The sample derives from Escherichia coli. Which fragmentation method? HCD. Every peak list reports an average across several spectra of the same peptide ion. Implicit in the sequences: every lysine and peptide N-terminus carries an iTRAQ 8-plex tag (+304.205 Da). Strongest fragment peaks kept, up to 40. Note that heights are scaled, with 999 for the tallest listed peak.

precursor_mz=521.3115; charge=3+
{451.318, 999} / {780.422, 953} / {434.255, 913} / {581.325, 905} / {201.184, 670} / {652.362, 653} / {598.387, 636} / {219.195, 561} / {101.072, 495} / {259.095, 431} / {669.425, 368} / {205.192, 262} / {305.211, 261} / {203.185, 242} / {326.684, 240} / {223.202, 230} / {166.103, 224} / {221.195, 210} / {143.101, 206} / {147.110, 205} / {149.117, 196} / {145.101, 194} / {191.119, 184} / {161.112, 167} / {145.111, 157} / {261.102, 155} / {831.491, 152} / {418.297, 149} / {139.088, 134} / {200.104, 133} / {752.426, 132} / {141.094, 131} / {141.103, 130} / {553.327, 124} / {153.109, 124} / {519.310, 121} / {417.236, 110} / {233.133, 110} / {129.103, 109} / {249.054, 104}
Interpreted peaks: {"y1": 451.318, "y2": 598.387, "y3": 669.425, "b1": 434.255, "b2": 581.325, "b3": 652.362, "b4": 780.422, "a2": 553.327, "a4": 752.426, "int AQ": 200.104, "immonium Q": 101.072, "whole tag": 305.211}
First choice: EFAQLAFK
ID confidence: 0.99
PTMs: only the fixed ones
Organism: Escherichia coli